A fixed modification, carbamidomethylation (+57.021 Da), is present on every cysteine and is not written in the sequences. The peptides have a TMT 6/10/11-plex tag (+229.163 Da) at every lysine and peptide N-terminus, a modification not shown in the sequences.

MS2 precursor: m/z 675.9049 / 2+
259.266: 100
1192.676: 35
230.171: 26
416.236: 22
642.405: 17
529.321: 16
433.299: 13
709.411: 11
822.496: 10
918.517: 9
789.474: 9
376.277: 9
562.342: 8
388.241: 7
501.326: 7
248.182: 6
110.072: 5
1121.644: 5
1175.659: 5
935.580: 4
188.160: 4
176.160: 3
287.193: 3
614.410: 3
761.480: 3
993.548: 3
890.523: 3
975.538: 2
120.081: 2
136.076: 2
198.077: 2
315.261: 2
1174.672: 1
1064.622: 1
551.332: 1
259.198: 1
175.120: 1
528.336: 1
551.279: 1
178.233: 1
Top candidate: GEILFEGK
How sure: confident
Formula: C57[13C]8H105N11[15N]2O17
Precursor error: -0.6 ppm
Backbone bonds with an ion: 7 of 7
Species: Bacillus subtilis
Peak labels: 120.081: imm F | 230.171: tag ion | 259.198: a1 | 287.193: b1 | 376.277: y1 | 388.241: a2 | 416.236: b2 | 433.299: y2 | 501.326: a3 | 529.321: b3 | 562.342: y3 | 614.410: a4 | 642.405: b4 | 709.411: y4 | 761.480: a5 | 789.474: b5 | 822.496: y5 | 890.523: a6 | 918.517: b6 | 935.580: y6 | 975.538: b7 | 1064.622: y7

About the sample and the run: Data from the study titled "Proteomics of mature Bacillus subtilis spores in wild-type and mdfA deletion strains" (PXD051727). Sample species: Bacillus subtilis PY79. The sample: strain: PY79; material: mature spores; extract: high pH reversed-phase peptide fraction; fraction: 4. The peptides result from digestion with trypsin. What were the spectra measured on? Orbitrap Fusion.